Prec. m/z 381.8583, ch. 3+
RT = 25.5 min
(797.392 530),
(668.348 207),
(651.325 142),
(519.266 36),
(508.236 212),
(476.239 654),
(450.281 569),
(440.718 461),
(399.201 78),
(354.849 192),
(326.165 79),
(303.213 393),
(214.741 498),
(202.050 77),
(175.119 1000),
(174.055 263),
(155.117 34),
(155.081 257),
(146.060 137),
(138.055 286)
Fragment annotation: 175.119 (y1+) | 476.239 (y7-CH4SO++) | 450.281 (y3+) | 797.392 (y5+) | 303.213 (y2+) | 508.236 (y7++) | 668.348 (y4+) | 651.325 (y4-NH3+) | 326.165 (y4-NH3++) | 399.201 (y5++)
Candidate: KAM(+15.99)EW(+31.99)FKR (90%)
Mass error: -1.0 ppm
Cleavages seen: 6 of 7
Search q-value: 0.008
Neutral mass: 1142.553 Da
Residues whose order the peaks leave open: A2-M3

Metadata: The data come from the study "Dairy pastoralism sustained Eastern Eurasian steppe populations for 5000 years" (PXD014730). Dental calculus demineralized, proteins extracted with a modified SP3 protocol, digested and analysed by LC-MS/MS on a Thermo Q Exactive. Enzymatic digestion was performed using trypsin. Which instrument? Q Exactive.